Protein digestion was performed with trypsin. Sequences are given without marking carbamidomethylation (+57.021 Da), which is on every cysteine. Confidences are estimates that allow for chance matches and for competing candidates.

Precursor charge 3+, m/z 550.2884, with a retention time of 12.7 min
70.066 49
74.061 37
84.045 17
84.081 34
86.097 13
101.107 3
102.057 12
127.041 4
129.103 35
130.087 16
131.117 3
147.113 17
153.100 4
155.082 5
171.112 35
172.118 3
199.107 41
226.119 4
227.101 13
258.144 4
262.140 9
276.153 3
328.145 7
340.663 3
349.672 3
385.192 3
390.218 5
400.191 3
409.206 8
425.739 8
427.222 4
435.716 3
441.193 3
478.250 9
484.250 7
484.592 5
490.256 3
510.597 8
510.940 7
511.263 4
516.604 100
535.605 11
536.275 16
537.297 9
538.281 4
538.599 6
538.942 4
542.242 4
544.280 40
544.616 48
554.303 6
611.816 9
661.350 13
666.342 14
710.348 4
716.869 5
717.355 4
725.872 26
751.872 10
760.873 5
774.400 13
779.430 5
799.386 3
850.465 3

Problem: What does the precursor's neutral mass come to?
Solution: A neutral mass of 1647.843 Da follows from (m/z − 1.00728) × 3.

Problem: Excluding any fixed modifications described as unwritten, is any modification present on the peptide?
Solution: Negative.

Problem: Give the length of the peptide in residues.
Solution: Number of residues: 14.

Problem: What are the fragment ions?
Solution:
147.113  y1 +K
74.061  y1(2+)
262.140  y2 +D
409.206  y3 +F
537.297  y4 +K
666.342  y5 +E
779.430  y6 +L
390.218  y6(2+)
850.465  y7 +A
425.739  y7(2+)
490.256  y8(2+) +E
554.303  y9(2+) +K
611.816  y10(2+) +D
661.350  y11(2+) +V
725.872  y12(2+) +E
484.250  y12(3+)
774.400  y13(2+) +P
516.604  y13(3+)
199.107  b2 +TP
328.145  b3 +E
427.222  b4 +V
542.242  b5 +D
799.386  b7 +KE
400.191  b7(2+)
435.716  b8(2+) +A
751.872  b13(2+)
129.103  y1-H2O
130.087  y1-NH3
716.869  y12-H2O(2+)
717.355  y12-NH3(2+)
171.112  a2
544.280  p-H2O(3+)
544.616  p-NH3(3+)
227.101  int. PE
258.144  int. KE
441.193  int. PEVD
70.066  imm(P)
84.045  imm(E-H2O)
84.081  imm(K-NH3)
86.097  imm(L/I)
101.107  imm(K)
172.118  a2+i

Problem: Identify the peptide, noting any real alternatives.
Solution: TPEVDKEALEKFDK (99%)